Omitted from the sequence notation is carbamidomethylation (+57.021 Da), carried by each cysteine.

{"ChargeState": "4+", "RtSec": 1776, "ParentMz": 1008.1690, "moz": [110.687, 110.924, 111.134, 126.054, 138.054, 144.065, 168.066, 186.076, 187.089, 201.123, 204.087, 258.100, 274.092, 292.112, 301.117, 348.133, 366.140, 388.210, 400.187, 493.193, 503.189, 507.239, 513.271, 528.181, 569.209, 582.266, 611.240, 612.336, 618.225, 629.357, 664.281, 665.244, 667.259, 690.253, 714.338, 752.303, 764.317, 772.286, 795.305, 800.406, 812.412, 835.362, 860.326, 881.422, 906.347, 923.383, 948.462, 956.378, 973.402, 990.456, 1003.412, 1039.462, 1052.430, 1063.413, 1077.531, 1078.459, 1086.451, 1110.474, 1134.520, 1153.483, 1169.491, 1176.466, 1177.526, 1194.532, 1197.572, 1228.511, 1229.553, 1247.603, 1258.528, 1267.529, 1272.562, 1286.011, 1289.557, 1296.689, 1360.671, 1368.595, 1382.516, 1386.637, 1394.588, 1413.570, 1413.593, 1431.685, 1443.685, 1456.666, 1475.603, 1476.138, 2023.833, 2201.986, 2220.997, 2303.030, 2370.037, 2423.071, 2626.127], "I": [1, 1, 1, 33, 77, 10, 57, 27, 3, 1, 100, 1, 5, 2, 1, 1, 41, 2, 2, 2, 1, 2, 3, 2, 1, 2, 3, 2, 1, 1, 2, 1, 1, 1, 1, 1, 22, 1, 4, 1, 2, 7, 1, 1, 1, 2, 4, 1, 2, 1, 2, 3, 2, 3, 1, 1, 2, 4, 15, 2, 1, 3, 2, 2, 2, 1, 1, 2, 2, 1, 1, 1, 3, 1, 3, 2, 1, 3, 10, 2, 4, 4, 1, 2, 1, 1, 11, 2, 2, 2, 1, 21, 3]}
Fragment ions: y5+ at 507.239 | y6+ at 667.259 | y7+ at 764.317 | y8+ at 835.362 | y9+ at 948.462 | y11+ at 1134.520 | y12+ at 1247.603 | y13+ at 1360.671 | b8+ at 860.326 | b9+ at 973.402 | b12+ at 1272.562 | b14+ at 1456.666 | b9-NH3+ at 956.378 | b13-NH3+ at 1368.595 | HexNAc fragment oxonium at 138.054 | HexNAc fragment oxonium at 144.065 | HexNAc-2H2O oxonium at 168.066 | HexNAc-H2O oxonium at 186.076 | HexNAc oxonium at 204.087 | HexHexNAc oxonium at 366.140 | Y3++ at 1394.588 | Y4++ at 1475.603 | Y1+ at 2423.071 | Y2+ at 2626.127 | int PCGST at 503.189
Proposed peptide: GDHNDSYALLGELAPCGSTDK plus an N-glycan near 1810 Da; its composition is open, probability 90%
Measured neutral mass: 4028.647 Da

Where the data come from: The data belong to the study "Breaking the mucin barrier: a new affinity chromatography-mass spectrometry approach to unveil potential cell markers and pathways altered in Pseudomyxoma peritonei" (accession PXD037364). Species listed for the study: Homo sapiens and Trypanosoma cruzi cruzi. Mucin homogenised, Con A then albumin/IgG depletion columns, acetone precipitation, EasyPep trypsin digestion; nanoLC on TripleTOF 6600+, pooled DDA runs for spectral library, samples by SWATH DIA. For digestion, trypsin was used. Run on TripleTOF 6600.